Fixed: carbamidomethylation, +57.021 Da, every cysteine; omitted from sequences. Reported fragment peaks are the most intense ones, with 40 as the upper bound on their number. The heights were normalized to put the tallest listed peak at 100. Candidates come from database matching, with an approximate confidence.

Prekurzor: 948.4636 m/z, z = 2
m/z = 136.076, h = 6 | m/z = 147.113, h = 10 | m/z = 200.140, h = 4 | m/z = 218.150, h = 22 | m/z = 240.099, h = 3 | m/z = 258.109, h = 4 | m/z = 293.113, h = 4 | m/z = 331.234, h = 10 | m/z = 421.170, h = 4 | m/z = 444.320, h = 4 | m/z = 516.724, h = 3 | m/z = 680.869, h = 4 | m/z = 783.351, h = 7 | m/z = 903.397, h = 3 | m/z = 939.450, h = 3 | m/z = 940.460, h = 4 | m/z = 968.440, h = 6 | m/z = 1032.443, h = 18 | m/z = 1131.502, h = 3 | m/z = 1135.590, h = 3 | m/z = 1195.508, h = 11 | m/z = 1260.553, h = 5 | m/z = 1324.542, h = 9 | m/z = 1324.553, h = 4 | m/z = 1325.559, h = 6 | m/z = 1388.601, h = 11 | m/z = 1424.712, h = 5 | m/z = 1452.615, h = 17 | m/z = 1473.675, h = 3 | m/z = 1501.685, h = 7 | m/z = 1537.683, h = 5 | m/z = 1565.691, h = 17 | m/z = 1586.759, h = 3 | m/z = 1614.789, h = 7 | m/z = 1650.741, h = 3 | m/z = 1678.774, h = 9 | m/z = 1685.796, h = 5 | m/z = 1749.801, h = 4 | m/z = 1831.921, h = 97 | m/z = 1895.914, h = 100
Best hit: [Formyl]-TLNDM[Oxidation]RQEYEQLIAK - medium, 65%; else T[Formyl]LNDM[Oxidation]RQEYEQLIAK - very low, 10%
The fragments leave the site open.
Observed mass: 1894.913 Da
Fragment matches, taking the likeliest candidate: 147.113 (y1), 218.150 (y2), 331.234 (y3), 444.320 (y4), 1424.712 (y11), 903.397 (b7), 1032.443 (b8), 516.724 (b8(2+)), 1195.508 (b9), 1324.542 (b10), 1452.615 (b11), 1565.691 (b12), 783.351 (b12(2+)), 1678.774 (b13), 1749.801 (b14), 200.140 (y2-18), 968.440 (b8-64), 1131.502 (b9-64), 1260.553 (b10-64), 1388.601 (b11-64), 1501.685 (b12-64), 939.450 (parent-18(2+)), 1895.914 (parent), 421.170 (QEY internal), 136.076 (immonium Y)

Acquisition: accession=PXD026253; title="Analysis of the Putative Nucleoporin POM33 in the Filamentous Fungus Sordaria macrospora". organism=Sordaria macrospora. The study asks which proteins interact with the putative nucleoporin POM33 in Sordaria macrospora, and whether it anchors the STRIPAK complex. TagRFP-T pulldowns from a POM33-TagRFP-T complemented deletion strain were compared with a free TagRFP-T control strain, with three biological replicates in two independent experiments, followed by label-free quantification. Proteins were cut into peptides with trypsin. Measured on Q Exactive HF. Fragment peaks have been charge-reduced to 1+ wherever their charge could be determined.